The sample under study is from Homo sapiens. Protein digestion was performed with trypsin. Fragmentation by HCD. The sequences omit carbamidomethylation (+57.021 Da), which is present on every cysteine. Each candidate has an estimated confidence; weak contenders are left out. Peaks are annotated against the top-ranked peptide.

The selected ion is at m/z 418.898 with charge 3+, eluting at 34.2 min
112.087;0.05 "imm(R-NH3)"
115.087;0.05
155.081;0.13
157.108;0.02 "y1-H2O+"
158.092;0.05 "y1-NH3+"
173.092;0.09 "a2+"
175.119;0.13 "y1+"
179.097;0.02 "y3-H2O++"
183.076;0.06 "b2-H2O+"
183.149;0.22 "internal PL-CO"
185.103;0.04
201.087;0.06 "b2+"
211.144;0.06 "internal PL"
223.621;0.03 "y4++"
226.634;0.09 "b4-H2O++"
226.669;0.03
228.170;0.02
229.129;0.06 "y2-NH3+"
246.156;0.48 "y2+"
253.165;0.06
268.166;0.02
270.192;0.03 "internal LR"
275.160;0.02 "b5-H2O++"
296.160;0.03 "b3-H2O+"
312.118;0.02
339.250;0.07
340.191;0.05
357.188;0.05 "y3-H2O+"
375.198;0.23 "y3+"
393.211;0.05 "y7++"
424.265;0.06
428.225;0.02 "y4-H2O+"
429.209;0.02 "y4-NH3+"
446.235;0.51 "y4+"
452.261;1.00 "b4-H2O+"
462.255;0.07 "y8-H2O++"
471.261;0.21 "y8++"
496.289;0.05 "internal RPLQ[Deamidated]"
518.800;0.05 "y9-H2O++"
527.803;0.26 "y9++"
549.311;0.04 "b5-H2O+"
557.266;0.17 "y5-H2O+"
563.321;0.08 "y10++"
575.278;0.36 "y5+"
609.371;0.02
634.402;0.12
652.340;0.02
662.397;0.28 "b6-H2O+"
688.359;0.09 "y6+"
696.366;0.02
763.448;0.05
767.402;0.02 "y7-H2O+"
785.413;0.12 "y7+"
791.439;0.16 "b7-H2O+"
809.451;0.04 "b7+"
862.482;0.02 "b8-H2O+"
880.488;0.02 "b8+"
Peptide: EALRPLQ[Deamidated]AEAR
ID confidence: 0.99
Modified residues: deamidation on Q7 | Formula: C53H91N17O18 | Share of listed intensity explained: 87% | Cleavages seen: 10 of 10 | From protein: Syncoilin (SYNC, Q9H7C4) | Location: 373-383 | Protein's organism: Homo sapiens | Precursor neutral mass: 1253.672 Da | Residues the ladder does not order: none